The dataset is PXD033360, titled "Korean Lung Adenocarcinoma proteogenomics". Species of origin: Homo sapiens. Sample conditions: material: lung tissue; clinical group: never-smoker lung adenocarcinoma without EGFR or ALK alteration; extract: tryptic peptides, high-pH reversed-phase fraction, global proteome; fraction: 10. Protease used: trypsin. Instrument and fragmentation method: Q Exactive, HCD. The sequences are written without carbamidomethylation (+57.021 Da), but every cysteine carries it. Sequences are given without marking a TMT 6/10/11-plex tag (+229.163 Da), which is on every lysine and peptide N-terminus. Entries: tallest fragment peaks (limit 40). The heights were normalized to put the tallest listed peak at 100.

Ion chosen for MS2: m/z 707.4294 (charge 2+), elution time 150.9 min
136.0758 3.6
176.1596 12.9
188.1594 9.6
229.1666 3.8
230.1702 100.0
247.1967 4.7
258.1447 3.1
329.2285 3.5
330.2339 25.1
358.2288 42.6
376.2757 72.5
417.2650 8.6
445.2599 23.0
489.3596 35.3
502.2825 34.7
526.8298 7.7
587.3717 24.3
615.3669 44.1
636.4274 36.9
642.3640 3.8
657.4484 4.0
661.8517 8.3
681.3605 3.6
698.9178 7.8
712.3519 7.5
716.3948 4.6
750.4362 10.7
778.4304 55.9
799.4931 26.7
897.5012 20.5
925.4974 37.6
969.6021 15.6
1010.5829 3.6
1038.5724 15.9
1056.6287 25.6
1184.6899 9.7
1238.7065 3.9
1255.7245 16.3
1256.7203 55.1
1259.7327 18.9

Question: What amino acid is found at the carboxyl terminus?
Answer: The residue is lysine (K).

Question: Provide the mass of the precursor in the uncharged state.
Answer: 1412.844 Da = 2 × (m/z − 1.00728).

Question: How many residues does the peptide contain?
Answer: Residues: 8.

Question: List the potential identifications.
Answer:
* QSGLYFIK, probable

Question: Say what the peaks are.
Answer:
136.0758 Y immonium
230.1702 cleaved tag
258.1447 int(SGL)
330.2339 a1
358.2288 b1
376.2757 y1
417.2650 a2
445.2599 b2
489.3596 y2
502.2825 b3
587.3717 a4
615.3669 b4
636.4274 y3
698.9178 parent-NH3++
750.4362 a5
778.4304 b5
799.4931 y4
897.5012 a6
925.4974 b6
969.6021 y6
1010.5829 a7
1038.5724 b7
1056.6287 y7